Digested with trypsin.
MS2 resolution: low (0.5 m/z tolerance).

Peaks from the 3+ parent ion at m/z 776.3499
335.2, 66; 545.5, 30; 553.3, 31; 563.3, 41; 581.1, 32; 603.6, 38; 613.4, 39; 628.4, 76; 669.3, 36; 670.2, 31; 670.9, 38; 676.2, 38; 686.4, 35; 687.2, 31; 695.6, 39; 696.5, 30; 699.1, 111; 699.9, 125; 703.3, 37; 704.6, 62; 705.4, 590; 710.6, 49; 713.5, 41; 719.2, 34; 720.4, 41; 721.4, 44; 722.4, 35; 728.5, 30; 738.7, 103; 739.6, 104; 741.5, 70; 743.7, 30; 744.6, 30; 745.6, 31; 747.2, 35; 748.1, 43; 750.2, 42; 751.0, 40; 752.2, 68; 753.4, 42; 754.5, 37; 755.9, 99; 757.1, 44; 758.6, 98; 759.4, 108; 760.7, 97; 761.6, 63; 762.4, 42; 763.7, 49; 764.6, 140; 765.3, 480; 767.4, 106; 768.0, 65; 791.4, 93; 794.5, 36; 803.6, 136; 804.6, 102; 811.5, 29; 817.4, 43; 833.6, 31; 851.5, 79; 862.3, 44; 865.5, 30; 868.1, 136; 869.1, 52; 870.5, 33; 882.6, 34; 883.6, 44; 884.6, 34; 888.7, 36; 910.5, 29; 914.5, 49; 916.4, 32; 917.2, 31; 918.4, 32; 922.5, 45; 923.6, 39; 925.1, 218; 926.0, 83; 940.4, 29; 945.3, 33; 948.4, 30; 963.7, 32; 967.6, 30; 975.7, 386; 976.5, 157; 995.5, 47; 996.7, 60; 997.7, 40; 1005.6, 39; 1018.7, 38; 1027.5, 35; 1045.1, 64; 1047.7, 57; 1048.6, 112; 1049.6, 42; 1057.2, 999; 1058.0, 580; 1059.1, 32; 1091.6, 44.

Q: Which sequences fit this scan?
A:
* TLYTNEEGC[Carbamidomethyl]VAHEFIIDC[Carbamidomethyl]R (prob. 0.99)

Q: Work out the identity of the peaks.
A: 335.2 y(2) | 563.3 y(4) | 705.4 y(17) 3+ or b(6)-NH3 | 738.7 y(12) 2+ | 803.6 y(13) 2+ | 851.5 b(7) | 868.1 y(14) 2+ | 925.1 y(15) 2+ | 975.7 y(16) 2+ | 1057.2 y(17) 2+

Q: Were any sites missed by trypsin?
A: Zero.

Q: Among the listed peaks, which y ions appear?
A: y2, y4, y12, y13, y14, y15, y16 and y17.